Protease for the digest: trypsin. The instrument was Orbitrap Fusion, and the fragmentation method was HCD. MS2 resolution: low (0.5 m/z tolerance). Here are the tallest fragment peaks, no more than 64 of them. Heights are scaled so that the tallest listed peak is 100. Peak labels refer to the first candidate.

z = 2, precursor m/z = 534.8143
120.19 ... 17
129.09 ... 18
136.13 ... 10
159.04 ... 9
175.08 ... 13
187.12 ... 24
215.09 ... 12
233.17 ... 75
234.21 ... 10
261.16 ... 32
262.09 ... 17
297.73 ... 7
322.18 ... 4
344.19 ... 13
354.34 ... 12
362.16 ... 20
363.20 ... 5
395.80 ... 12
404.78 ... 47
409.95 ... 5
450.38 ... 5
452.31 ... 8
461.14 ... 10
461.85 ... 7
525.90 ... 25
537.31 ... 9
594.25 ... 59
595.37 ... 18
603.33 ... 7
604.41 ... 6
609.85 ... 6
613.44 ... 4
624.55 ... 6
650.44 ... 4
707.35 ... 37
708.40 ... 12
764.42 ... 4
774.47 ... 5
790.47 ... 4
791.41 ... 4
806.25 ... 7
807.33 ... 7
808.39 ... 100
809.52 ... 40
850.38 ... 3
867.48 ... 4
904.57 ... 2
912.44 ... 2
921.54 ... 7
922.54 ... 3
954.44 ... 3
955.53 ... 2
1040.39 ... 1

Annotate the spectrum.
{"y1": 175.08, "a2": 233.17, "b2": 261.16, "y5^2": 297.73, "y2": 322.18, "b3-18": 344.19, "y6^2": 354.34, "b3": 362.16, "b3 iso1": 363.20, "y7-18^2": 395.80, "y7^2": 404.78, "y3": 450.38, "y8-18^2": 452.31, "y8^2": 461.14, "precursor-18^2": 525.90, "y4": 537.31, "y5": 594.25, "y5 iso1": 595.37, "y6": 707.35, "y6 iso1": 708.40, "y7-18": 790.47, "y7-17": 791.41, "y7": 808.39, "y7 iso1": 809.52, "y8-17": 904.57, "y8": 921.54, "y8 iso1": 922.54}

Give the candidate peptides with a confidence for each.
FLTLGSKFR
Match confidence: firm

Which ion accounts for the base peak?
The ion y7 accounts for m/z 808.39: the last 7 residues (TLGSKFR), charge 1+.

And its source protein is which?
Band 4.1-like protein 2 (Epb41l2, O70318), residues 501 to 509; it is shared, with other genes numbering 2.

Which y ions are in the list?
y1, y2, y3, y4, y5, y6, y7 and y8.

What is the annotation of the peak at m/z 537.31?
m/z 537.31 is labelled y4, which refers to the last 4 residues (SKFR), charge 1+.